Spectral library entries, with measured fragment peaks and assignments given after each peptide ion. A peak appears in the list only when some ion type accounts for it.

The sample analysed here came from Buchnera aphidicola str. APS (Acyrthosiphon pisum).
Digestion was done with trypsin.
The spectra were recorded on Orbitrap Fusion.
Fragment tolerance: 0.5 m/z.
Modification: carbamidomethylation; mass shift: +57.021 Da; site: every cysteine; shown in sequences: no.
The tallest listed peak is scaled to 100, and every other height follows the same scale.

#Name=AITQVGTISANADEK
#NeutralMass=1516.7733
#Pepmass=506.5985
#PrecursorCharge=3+
M/Z	rel. int. [%]	Ion
129.10	37.7	y1-H2O
147.11	21.8	y1
157.11	84.9	a2
185.11	33.8	b2
258.19	27.4	a3 or y2-H2O
276.20	27.1	y2
286.22	10.3	b3
391.35	19.0	y3
396.22	10.9	b4-H2O
414.28	13.8	b4
462.26	17.7	y4
559.36	12.9	y5-NH3
576.32	37.8	y5
647.35	33.1	y6
653.39	17.7	b7-H2O
734.42	100.0	y7
735.35	35.9	y7 iso1
847.51	12.0	y8
1005.55	13.0	y10
END
Reliability: 0.99

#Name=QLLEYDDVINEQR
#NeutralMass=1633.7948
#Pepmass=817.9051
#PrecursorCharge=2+
M/Z	rel. int. [%]	Ion
136.12	70.0	imm(Y)
214.20	99.0	a2
242.19	54.6	b2
432.39	44.5	y3
546.30	41.2	y4
659.46	56.8	y5
758.60	39.1	y6
808.73	80.5	precursor-H2O++
873.52	82.8	y7
988.52	81.2	y8
1151.60	100.0	y9
1280.64	54.6	y10
1393.78	53.4	y11
END
Reliability: 0.99